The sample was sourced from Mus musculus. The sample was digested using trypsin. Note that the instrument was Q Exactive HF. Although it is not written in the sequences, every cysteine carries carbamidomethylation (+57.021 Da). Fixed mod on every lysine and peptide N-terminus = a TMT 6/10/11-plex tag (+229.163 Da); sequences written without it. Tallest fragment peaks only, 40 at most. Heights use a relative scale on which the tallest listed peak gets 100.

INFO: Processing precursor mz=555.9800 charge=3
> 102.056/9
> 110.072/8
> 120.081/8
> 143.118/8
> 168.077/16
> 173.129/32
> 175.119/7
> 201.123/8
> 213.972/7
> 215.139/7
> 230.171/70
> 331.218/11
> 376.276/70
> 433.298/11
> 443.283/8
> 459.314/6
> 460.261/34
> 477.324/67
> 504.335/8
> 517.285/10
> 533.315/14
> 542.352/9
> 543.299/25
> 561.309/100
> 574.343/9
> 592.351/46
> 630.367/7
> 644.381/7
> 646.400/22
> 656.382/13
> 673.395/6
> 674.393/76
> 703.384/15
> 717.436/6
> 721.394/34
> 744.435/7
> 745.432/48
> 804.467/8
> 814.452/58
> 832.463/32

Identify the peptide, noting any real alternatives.
TETLASLEDTK 0.90

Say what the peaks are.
{"102.056": "immonium E", "173.129": "internal SL-CO", "201.123": "internal SL", "215.139": "internal TL", "230.171": "whole tag", "331.218": "b1", "376.276": "y1", "459.314": "y2-H2O", "460.261": "b2", "477.324": "y2", "533.315": "a3", "543.299": "b3-H2O", "561.309": "b3", "574.343": "y3-H2O", "592.351": "y3", "646.400": "a4", "656.382": "b4-H2O", "674.393": "b4", "703.384": "y4-H2O", "717.436": "a5", "721.394": "y4", "745.432": "b5", "804.467": "a6", "814.452": "b6-H2O", "832.463": "b6"}

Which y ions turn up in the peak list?
y1, y2, y3 and y4.

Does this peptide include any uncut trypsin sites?
None were missed.

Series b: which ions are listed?
b1, b2, b3, b4, b5 and b6.

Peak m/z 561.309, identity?
The peak at m/z 561.309 belongs to b3, i.e. the first 3 residues (TET), charge 1+.